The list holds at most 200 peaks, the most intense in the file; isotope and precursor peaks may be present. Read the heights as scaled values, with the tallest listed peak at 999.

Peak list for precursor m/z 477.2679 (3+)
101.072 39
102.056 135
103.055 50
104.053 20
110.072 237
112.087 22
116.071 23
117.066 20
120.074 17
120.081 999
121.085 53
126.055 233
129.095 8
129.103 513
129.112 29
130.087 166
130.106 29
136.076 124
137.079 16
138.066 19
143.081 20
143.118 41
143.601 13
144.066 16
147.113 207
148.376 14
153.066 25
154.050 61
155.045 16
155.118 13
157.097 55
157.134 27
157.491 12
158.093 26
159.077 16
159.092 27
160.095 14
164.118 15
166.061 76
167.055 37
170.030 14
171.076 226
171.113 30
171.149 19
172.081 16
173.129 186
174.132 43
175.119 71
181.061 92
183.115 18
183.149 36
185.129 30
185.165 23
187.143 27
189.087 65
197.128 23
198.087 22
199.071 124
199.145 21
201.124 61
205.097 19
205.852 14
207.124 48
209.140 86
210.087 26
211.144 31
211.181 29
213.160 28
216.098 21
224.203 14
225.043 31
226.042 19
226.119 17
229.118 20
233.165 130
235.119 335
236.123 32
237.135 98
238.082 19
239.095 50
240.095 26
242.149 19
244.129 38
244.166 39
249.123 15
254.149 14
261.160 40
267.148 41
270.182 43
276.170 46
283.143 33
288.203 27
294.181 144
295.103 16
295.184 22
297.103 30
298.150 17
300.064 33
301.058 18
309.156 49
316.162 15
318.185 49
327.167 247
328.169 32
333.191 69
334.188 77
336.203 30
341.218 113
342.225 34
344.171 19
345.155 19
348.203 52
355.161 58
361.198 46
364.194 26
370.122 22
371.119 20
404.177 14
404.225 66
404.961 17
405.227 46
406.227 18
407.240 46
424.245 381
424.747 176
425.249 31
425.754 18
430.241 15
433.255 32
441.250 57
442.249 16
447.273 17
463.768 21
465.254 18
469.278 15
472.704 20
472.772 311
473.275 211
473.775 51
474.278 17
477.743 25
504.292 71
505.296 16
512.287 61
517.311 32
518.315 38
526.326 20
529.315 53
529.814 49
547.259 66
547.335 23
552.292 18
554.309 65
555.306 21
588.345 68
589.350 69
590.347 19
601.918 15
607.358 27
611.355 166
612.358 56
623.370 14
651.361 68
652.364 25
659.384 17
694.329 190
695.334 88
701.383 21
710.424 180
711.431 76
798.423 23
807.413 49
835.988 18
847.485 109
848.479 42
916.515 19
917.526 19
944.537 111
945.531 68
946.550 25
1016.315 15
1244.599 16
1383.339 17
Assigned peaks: 120.081 (immonium F), 129.103 (y1-H2O), 424.245 (y7^2), 235.119 (internal-PH), 472.772 (y8^2), 110.072 (immonium H), 473.275 (y8^2 M+1), 147.113 (y1), 710.424 (y6), 424.747 (y7^2 M+1), 130.087 (y1-NH3), 611.355 (y5), 294.181 (y2), 102.056 (a1), 199.071 (b2-H2O), 944.537 (y8), 847.485 (y7), 237.135 (internal-HV), 209.140 (internal-HV-CO), 334.188 (internal-PHV), 711.431 (y6 M+1), 504.292 (internal-PHVVA), 651.361 (internal-PHVVAF), 189.087 (a2), 512.287 (y4), 355.161 (b4-H2O), 441.250 (y3), 612.358 (y5 M+1), 157.097 (internal-GV), 529.315 (y9^2), 121.085 (immonium F M+1), 348.203 (internal-LPH), 473.775 (y8^2 M+2), 529.814 (y9^2 M+1), 207.124 (internal-PH-CO), 407.240 (internal-HVVA), 276.170 (y2-H2O), 270.182 (internal-GVL), 143.118 (internal-VA-CO), 244.129 (internal-SGV), 183.149 (internal-LP-CO), 433.255 (internal-PHVV), 236.123 (internal-PH M+1), 425.249 (y7^2 M+2), 211.144 (internal-LP), 336.203 (internal-HVV), 171.113 (internal-VA), 130.106 (y1-H2O M+1), 213.160 (internal-VL), 607.358 (y11^2), 652.364 (internal-PHVVAF M+1), 185.165 (internal-VL-CO), 295.184 (y2 M+1), 199.145 (internal-VV), 171.149 (internal-VV-CO), 425.754 (y7^2 M+3), 226.119 (internal-SGV-H2O), 447.273 (internal-VLPH), 474.278 (y8^2 M+3), 505.296 (internal-PHVVA M+1)
Match: ESGVLPHVVAFFK
Probability: 99%
Elemental formula: C69H104N16O17; Calculated mass: 1428.7765 Da; Precursor error: +3.7 ppm; Bond coverage: 10 of 12; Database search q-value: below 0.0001

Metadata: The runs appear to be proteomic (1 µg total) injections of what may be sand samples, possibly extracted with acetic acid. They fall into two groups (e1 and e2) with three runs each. Enzyme used for proteolysis: trypsin. Fragmented using HCD.